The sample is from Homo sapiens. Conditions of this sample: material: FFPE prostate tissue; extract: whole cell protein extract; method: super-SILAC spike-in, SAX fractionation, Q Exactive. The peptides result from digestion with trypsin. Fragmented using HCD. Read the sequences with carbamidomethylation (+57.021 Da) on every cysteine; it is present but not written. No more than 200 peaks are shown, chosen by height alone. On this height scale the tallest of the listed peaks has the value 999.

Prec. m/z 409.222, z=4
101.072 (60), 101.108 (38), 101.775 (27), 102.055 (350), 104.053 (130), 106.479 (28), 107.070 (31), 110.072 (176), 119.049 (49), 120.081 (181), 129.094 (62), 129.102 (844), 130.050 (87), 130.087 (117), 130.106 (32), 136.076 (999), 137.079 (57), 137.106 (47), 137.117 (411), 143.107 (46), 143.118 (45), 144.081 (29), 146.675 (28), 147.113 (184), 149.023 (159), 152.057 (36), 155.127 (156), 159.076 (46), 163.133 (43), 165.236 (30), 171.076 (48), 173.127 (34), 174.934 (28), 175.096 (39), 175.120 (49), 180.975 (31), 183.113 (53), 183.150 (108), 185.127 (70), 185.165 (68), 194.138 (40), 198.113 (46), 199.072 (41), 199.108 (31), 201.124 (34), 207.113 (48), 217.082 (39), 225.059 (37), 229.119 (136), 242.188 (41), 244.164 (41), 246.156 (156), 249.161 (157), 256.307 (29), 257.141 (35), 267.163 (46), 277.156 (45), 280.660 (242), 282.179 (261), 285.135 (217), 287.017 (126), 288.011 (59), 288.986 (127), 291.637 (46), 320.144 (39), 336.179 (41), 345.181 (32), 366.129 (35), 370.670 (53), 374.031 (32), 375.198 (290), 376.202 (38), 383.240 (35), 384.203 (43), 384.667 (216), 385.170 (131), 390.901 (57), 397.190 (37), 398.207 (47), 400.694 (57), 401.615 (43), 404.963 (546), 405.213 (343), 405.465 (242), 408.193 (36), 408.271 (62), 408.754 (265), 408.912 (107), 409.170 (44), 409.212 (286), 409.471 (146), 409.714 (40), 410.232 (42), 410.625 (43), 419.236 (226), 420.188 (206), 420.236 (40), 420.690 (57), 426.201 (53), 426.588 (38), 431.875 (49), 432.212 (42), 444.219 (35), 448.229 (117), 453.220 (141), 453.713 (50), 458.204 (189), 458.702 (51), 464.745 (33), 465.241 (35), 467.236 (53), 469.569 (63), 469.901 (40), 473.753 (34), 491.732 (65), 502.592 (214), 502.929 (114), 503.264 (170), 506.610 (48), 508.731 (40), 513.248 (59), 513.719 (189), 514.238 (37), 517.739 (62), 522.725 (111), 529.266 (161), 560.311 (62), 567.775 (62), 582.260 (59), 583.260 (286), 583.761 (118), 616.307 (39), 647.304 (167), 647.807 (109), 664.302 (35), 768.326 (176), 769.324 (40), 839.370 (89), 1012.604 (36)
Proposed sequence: KVIKMESEEGKEAR [very strong, 99%]
Mods: none | Calculated mass: 1632.8505 Da | Bond coverage: 11 of 13 | Source protein: Protein PML (PML, P29590) | Protein positions: 487-500 | Protein's organism: Homo sapiens | Residues whose order the peaks leave open: S7-E8, G10-K11
Identified fragments:
  175.120 y1
  246.156 y2
  375.198 y3
  560.311 y5
  280.660 y5^2
  345.181 y6^2
  453.220 y8^2
  517.739 y9^2
  583.260 y10^2
  647.304 y11^2
  431.875 y11^3
  469.569 y12^3
  502.592 y13^3
  336.179 y6-H2O^2
  400.694 y7-H2O^2
  444.219 y8-H2O^2
  508.731 y9-H2O^2
  464.745 b8-NH3^2
  529.266 b9-NH3^2
  101.108 a1
  404.963 parent-NH3^4
  102.055 immonium E
  104.053 immonium M
  376.202 y3 isotope
  405.213 parent-NH3^4 isotope
  405.465 parent-NH3^4 2nd isotope
  432.212 y11^3 isotope
  469.901 y12^3 isotope
  502.929 y13^3 isotope
  503.264 y13^3 2nd isotope
  583.761 y10^2 isotope
  647.807 y11^2 isotope